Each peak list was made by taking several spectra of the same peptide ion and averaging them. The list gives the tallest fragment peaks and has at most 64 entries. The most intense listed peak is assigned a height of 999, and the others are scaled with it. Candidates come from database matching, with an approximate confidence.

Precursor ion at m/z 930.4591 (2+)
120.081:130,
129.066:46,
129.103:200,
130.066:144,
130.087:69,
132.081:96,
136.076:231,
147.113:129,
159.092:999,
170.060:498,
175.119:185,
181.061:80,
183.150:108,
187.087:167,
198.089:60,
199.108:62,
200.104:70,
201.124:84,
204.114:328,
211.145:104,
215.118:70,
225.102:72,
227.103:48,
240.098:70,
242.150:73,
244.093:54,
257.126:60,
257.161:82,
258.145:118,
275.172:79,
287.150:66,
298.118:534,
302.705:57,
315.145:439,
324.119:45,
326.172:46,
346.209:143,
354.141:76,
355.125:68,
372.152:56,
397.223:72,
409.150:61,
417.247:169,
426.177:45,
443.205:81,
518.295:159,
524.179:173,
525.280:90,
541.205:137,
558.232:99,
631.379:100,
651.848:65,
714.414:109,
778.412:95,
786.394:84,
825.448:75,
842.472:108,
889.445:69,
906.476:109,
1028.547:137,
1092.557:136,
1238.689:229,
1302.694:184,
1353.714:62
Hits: {"WQQDPLWQM[Oxidation]LTAAQK": "99%"}
Mods: oxidation on M9; Elemental formula: C84H126N22O24S; Theoretical neutral mass: 1858.9036 Da; Bonds covered: 12 of 14
Peak labels:
147.11,y1
275.17,y2
346.21,y3
417.25,y4
518.30,y5
631.38,y6
778.41,y7
906.48,y8
1092.56,y9
1302.69,y11
651.85,y11++
315.15,b2
443.21,b3
558.23,b4
129.10,y1-H2O
130.09,y1-NH3
257.16,y2-H2O
258.15,y2-NH3
714.41,y7-CH4SO
842.47,y8-CH4SO
889.45,y8-NH3
1028.55,y9-CH4SO
1238.69,y11-CH4SO
1353.71,y12-CH4SO
298.12,b2-NH3
426.18,b3-NH3
541.21,b4-NH3
287.15,a2
183.15,internal PL-CO
200.10,internal AQ
211.15,internal PL
244.09,internal QD
257.13,internal QQ
326.17,internal DPL
372.15,internal QQD
397.22,internal PLW
525.28,internal PLWQ
159.09,imm(W)

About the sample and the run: Sampled organism(s): Escherichia coli. The fragmentation method was HCD.